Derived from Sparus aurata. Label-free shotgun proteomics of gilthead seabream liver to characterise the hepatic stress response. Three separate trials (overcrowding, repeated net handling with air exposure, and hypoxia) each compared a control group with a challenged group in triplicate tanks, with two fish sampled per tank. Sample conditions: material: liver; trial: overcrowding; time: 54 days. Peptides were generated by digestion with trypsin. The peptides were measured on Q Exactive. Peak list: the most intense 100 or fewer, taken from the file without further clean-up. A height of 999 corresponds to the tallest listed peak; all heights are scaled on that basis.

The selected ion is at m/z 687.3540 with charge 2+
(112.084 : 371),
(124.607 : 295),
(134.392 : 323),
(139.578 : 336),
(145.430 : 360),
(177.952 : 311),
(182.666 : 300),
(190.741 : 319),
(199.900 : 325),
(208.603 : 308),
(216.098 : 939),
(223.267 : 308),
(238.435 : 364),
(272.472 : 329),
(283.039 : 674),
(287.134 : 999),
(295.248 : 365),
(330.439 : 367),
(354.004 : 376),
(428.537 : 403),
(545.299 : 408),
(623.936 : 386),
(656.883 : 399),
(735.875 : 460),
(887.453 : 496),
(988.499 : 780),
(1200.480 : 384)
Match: SQAVTQDVLEQR [high, 90%]
Modified residues: none | Formula: C56H96N18O22 | Monoisotopic mass: 1372.6947 Da | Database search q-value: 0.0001 | Protein: Collagen type VI alpha 1 chain (COL6A1, A0A671YMN1) | Location: 864-875 | Measured neutral mass: 1372.693 Da
Annotation: 216.098 [b(2)] | 287.134 [b(3)] | 545.299 [y(4)] | 887.453 [y(7)] | 988.499 [y(8)]